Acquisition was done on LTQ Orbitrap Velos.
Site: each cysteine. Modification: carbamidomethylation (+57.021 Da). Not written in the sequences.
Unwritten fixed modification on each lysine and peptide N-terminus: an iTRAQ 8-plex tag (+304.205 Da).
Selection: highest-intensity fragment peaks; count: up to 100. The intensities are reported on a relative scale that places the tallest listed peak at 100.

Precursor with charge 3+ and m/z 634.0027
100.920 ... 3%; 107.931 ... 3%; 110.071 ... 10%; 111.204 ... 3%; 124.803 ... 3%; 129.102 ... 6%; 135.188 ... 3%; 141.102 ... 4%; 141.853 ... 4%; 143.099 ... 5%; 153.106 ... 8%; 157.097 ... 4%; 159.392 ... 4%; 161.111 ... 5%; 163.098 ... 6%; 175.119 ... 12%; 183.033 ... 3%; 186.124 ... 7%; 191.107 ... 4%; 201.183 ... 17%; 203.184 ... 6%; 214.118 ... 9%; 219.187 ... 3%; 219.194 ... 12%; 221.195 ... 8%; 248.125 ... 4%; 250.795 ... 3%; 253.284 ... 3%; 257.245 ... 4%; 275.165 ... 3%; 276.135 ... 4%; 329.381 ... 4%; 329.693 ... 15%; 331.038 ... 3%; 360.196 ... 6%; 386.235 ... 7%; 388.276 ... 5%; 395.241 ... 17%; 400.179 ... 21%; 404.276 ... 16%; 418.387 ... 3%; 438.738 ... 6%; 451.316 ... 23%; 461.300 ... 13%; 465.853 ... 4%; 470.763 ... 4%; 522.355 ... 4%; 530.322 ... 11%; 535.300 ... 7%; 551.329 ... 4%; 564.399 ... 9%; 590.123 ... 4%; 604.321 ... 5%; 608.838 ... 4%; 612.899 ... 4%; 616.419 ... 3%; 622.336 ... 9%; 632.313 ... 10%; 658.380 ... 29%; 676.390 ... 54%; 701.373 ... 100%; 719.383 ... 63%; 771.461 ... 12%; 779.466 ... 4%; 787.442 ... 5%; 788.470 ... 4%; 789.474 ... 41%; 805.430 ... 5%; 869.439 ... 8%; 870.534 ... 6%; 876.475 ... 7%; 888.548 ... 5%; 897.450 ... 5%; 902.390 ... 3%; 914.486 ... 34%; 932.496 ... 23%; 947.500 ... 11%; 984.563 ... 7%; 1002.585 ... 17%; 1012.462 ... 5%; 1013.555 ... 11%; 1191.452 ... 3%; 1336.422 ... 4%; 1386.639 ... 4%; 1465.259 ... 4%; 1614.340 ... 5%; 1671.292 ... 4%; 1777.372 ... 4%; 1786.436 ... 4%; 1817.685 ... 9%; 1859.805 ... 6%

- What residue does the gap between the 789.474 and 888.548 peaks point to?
  gap=99.074; residue=valine (V); residue mass=99.068

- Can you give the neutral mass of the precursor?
  With 1.00728 as the proton mass, (m/z − 1.00728) × 3 = 1898.986 Da.

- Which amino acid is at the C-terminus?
  Arginine, written R.

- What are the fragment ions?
  175.119,y(1)+
535.300,y(4)+
400.179,y(6)++
1012.462,y(8)+
404.276,b(1)+
461.300,b(2)+
676.390,b(4)+
789.474,b(5)+
888.548,b(6)+
1002.585,b(7)+
604.321,y(5)-H3PO4+
701.373,y(6)-H3PO4+
914.486,y(8)-H3PO4+
1013.555,y(9)-H3PO4+
530.322,b(3)-H2O+
658.380,b(4)-H2O+
771.461,b(5)-H2O+
870.534,b(6)-H2O+
984.563,b(7)-H2O+
186.124,int. VN-CO
214.118,int. VN

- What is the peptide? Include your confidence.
  VGSQLVNVPS(+79.97)FNVR
ID confidence: 0.98

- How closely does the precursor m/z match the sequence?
  m/z (calc) = 634.0047; error = -3.1 ppm.

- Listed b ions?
  b1, b2, b4, b5, b6 and b7.

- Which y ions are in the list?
  y1, y4, y6 and y8.